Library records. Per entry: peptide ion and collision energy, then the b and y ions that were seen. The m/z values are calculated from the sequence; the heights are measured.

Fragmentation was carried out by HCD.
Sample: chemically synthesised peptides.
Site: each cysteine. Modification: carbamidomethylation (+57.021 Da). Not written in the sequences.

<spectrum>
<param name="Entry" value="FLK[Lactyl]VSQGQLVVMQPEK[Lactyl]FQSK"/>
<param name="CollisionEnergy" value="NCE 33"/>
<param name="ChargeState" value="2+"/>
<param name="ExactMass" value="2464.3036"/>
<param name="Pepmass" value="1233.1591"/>
<masses>234.145 261.160 362.203 461.276 509.272 560.344 709.388 935.483 1063.542 1194.582 1293.651 1392.719 1505.803 1690.883</masses>
<heights>9 7 6 95 26 14 18 100 8 28 21 18 7 5</heights>
<assignment>"y2" "b2" "y3" "b3" "y4" "b4" "y5" "y7" "y8" "y9" "y10" "y11" "y12" "y14"</assignment>
</spectrum>

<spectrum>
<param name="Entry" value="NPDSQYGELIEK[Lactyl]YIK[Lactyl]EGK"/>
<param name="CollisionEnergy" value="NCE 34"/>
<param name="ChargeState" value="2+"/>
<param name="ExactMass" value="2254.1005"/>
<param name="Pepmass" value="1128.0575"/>
<masses>147.113 204.134 212.103 327.130 333.177 414.162 533.293 542.221 646.377 705.284 762.305 809.440 891.348 1004.432 1009.556 1138.599 1246.559 1251.683 1364.767 1550.831 1713.895</masses>
<heights>13 32 42 13 33 25 100 21 43 13 5 36 6 8 23 31 5 24 19 21 9</heights>
<assignment>"y1" "y2" "b2" "b3" "y3" "b4" "y4" "b5" "y5" "b6" "b7" "y6" "b8" "b9" "y7" "y8" "b11" "y9" "y10" "y12" "y13"</assignment>
</spectrum>

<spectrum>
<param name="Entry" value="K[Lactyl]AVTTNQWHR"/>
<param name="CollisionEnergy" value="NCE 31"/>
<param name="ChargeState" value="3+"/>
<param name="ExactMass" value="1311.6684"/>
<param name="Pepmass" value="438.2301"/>
<masses>156.593 175.119 249.632 272.160 312.178 344.187 370.683 371.229 421.207 471.731 472.277 498.257 521.265 556.783 569.786 573.324 626.316 687.367 740.359 815.426 841.406 942.454</masses>
<heights>3 100 11 33 41 4 4 26 79 29 9 37 46 5 2 5 8 4 11 1 16 19</heights>
<assignment>"y2++" "y1" "y3++" "b2" "y2" "b6++" "y5++" "b3" "y6++" "y7++" "b4" "y3" "y8++" "y9++" "b9++" "b5" "y4" "b6" "y5" "b7" "y6" "y7"</assignment>
</spectrum>

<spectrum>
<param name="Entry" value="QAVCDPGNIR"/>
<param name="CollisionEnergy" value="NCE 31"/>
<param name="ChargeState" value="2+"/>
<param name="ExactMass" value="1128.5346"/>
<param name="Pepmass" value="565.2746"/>
<masses>175.119 200.103 278.664 288.203 299.171 402.246 459.267 671.347 728.303 831.378 930.446 1001.483</masses>
<heights>100 32 3 7 30 5 13 24 7 58 37 6</heights>
<assignment>"y1" "b2" "y5++" "y2" "b3" "y3" "y4" "y6" "b7" "y7" "y8" "y9"</assignment>
</spectrum>

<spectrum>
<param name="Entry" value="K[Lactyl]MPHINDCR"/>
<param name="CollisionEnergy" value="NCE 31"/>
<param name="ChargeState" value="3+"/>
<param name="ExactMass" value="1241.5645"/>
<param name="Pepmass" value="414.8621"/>
<masses>175.119 215.112 283.641 332.164 335.150 397.205 407.685 429.217 566.276 677.304 814.362</masses>
<heights>100 53 18 35 4 46 14 12 28 2 13</heights>
<assignment>"y1" "b3++" "b4++" "b2" "y2" "b6++" "y6++" "b3" "b4" "y5" "y6"</assignment>
</spectrum>

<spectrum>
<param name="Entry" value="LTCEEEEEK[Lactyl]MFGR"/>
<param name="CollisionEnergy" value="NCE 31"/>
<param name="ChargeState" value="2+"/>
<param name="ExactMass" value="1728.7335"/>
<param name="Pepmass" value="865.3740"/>
<masses>175.119 215.139 232.140 379.209 510.249 710.365 778.318 839.408 968.451 1097.493 1226.536 1355.578</masses>
<heights>58 32 75 70 69 55 2 60 64 83 100 64</heights>
<assignment>"y1" "b2" "y2" "y3" "y4" "y5" "b12++" "y6" "y7" "y8" "y9" "y10"</assignment>
</spectrum>

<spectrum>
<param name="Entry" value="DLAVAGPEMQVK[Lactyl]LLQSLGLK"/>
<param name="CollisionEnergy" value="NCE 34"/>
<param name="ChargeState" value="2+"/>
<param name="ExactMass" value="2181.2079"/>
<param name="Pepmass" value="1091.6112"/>
<masses>147.113 229.118 260.197 300.155 317.218 399.224 430.302 470.261 517.334 527.282 645.393 753.378 758.477 828.474 856.984 871.561 884.418 1071.677 1170.746 1298.804 1429.845 1558.887 1655.940 1712.962 1783.999</masses>
<heights>7 76 4 100 16 19 9 3 21 4 18 1 24 4 1 23 1 37 21 17 12 3 13 18 11</heights>
<assignment>"y1" "b2" "y2" "b3" "y3" "b4" "y4" "b5" "y5" "b6" "y6" "b8" "y7" "y14++" "y15++" "y8" "b9" "y9" "y10" "y11" "y12" "y13" "y14" "y15" "y16"</assignment>
</spectrum>

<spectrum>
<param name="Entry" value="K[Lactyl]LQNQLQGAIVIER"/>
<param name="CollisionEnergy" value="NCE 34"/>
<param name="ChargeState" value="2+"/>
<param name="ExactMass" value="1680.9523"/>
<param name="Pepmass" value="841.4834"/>
<masses>175.119 304.162 314.207 417.246 442.266 516.314 629.398 684.367 700.435 757.457 797.452 885.515 998.599 1126.658 1240.701 1368.759 1481.844</masses>
<heights>100 17 42 23 30 36 15 12 9 70 11 75 72 35 59 37 7</heights>
<assignment>"y1" "y2" "b2" "y3" "b3" "y4" "y5" "b5" "y6" "y7" "b6" "y8" "y9" "y10" "y11" "y12" "y13"</assignment>
</spectrum>

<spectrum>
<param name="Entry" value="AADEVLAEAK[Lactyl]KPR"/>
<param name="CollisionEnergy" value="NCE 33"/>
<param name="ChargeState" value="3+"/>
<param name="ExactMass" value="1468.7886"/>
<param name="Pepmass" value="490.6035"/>
<masses>143.081 175.119 258.108 272.172 336.214 387.151 400.267 400.735 436.253 492.795 542.330 600.383 606.851 664.364 671.420 699.883 800.462 871.500 984.584 1083.652</masses>
<heights>34 27 16 24 5 4 13 8 36 39 15 16 6 17 47 4 53 100 62 7</heights>
<assignment>"b2" "y1" "b3" "y2" "y5++" "b4" "y3" "y6++" "y7++" "y8++" "y9++" "y4" "y10++" "y11++" "y5" "y12++" "y6" "y7" "y8" "y9"</assignment>
</spectrum>

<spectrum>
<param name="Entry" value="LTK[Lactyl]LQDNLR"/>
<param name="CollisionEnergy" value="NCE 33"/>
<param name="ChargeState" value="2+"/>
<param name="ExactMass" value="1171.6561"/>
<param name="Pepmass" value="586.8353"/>
<masses>175.119 215.139 288.203 323.169 402.246 415.255 479.769 517.273 530.293 645.331 758.416 958.532 1059.579</masses>
<heights>22 14 3 1 18 16 10 22 8 71 100 59 17</heights>
<assignment>"y1" "b2" "y2" "y5++" "y3" "b3" "y7++" "y4" "y8++" "y5" "y6" "y7" "y8"</assignment>
</spectrum>

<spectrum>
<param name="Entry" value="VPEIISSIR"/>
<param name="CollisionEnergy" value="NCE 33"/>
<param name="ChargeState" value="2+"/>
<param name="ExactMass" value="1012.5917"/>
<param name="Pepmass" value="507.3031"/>
<masses>175.119 197.128 288.203 326.171 409.243 457.769 462.267 575.351 688.435 817.478 914.531</masses>
<heights>49 100 6 48 14 25 23 29 43 35 16</heights>
<assignment>"y1" "b2" "y2" "b3" "y7++" "y8++" "y4" "y5" "y6" "y7" "y8"</assignment>
</spectrum>